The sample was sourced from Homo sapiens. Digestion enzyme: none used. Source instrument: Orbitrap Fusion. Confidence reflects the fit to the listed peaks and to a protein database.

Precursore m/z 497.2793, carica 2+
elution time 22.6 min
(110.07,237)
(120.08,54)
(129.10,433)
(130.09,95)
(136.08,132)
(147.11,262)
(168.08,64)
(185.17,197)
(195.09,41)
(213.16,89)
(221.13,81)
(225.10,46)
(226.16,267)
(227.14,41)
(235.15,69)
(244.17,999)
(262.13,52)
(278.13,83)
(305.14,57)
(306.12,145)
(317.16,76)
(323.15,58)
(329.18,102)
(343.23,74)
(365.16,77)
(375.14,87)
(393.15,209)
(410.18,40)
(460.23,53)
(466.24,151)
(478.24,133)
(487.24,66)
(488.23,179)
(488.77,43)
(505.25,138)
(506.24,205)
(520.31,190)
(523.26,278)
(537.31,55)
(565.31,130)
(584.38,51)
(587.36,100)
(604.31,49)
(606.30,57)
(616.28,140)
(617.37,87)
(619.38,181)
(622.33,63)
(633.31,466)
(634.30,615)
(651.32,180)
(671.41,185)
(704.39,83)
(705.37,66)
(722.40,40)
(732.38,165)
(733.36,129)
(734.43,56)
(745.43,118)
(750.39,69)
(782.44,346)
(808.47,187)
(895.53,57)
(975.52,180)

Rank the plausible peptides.
1. QGHSLQVPK	0.99

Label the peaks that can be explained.
110.07 (Imm-H); 129.10 (y(1)-H2O); 130.09 (y(1)-NH3); 147.11 (y(1)); 168.08 (b(2)-H2O); 195.09 (internal GH); 225.10 (internal HS); 226.16 (y(2)-H2O); 227.14 (y(2)-NH3); 244.17 (y(2)); 305.14 (b(3)-H2O); 306.12 (b(3)-NH3); 317.16 (b(6)-H2O 2+); 323.15 (b(3)); 329.18 (internal SLQ); 343.23 (y(3)); 393.15 (b(4)-NH3); 410.18 (b(4)); 466.24 (internal HSLQ); 488.77 (precursor-NH3 2+); 505.25 (b(5)-H2O); 506.24 (b(5)-NH3); 523.26 (b(5)); 584.38 (y(5)); 633.31 (b(6)-H2O); 634.30 (b(6)-NH3); 651.32 (b(6)); 671.41 (y(6)); 722.40 (a(7)); 732.38 (b(7)-H2O); 733.36 (b(7)-NH3); 750.39 (b(7)); 808.47 (y(7))